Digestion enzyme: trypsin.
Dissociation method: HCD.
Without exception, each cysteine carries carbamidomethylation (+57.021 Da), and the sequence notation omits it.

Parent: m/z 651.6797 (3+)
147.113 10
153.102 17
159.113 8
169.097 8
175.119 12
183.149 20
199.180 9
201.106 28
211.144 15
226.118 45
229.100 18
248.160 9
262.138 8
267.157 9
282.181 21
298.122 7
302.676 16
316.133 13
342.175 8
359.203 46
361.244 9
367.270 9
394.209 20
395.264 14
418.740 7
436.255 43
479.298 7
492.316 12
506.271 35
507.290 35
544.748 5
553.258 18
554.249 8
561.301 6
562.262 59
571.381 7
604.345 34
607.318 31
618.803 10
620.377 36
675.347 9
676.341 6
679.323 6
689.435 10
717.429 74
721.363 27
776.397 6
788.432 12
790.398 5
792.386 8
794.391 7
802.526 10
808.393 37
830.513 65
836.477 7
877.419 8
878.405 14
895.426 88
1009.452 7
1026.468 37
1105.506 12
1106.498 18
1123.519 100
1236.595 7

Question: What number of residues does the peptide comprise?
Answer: Peptide length = 18 residues.

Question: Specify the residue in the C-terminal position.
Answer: R, arginine.

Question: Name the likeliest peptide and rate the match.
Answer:
  PLPQPALLPMSSNTFPSR (near certain, 99%)

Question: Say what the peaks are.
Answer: 169.097: PA internal, 175.119: y1, 183.149: a2, 201.106: PM-CO internal, 211.144: b2, 226.118: PQ internal, 229.100: PM internal, 282.181: PAL internal, 298.122: PMS-H2O internal, 316.133: PMS internal, 342.175: y3-NH3, 359.203: y3, 394.209: PQPA internal, 395.264: PALL internal, 436.255: b4, 492.316: PALLP internal, 506.271: y4, 507.290: PQPAL internal, 553.258: y10-H2O++, 562.262: y10++, 604.345: b6, 607.318: y5, 618.803: y11++, 620.377: PQPALL internal, 675.347: y12++, 689.435: a7, 717.429: b7, 721.363: y6, 808.393: y7, 830.513: b8, 877.419: y8-H2O, 878.405: y8-NH3, 895.426: y8, 1026.468: y9, 1105.506: y10-H2O, 1106.498: y10-NH3, 1123.519: y10, 1236.595: y11

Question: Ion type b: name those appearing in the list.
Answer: b2, b4, b6, b7 and b8.

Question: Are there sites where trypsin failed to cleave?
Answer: Count: 0.